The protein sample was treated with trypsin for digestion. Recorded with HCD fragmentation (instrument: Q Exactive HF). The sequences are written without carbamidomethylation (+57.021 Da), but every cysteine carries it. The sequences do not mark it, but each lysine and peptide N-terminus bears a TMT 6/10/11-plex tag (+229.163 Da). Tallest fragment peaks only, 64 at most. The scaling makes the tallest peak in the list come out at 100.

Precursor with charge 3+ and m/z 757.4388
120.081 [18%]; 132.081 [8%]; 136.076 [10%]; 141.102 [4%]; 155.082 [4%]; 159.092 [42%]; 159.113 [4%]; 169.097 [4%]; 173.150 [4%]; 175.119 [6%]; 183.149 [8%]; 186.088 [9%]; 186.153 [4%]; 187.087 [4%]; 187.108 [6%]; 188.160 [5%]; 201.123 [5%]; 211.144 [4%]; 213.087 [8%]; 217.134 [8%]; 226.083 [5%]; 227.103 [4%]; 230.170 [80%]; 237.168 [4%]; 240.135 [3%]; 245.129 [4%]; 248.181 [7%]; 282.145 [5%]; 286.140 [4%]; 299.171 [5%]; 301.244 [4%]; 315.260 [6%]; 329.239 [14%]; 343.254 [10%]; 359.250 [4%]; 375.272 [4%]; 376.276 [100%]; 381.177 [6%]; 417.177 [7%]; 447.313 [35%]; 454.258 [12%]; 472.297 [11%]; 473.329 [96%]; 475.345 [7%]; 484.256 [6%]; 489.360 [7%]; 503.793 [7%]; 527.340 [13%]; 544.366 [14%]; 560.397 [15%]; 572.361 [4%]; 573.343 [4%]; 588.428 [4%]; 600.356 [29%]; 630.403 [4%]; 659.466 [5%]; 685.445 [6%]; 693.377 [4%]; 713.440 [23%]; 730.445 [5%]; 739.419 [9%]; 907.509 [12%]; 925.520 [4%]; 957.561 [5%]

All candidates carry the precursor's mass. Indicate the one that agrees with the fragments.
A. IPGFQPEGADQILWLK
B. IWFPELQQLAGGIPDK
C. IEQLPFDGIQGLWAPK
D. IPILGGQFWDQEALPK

C, namely IEQLPFDGIQGLWAPK.

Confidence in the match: secure
Ion assignments: y1 376.276, y2 473.329, intact tag 230.170, immonium W 159.092, b3 600.356, b4 713.440, immonium F 120.081, y3 544.366, y3-NH3 527.340, b2 472.297, b1 343.254, internal-QG 186.088, internal-PF-CO 217.134, internal-LP-CO 183.149, internal-PFDG 417.177, a4 685.445, a1 315.260, internal-GIQ 299.171, y4 730.445, b6 957.561, internal-AP 169.097, internal-AP-CO 141.102, internal-PF 245.129, a3 572.361, internal-DGI 286.140, internal-LP 211.144, y2 2+ 237.168, y1-NH3 359.250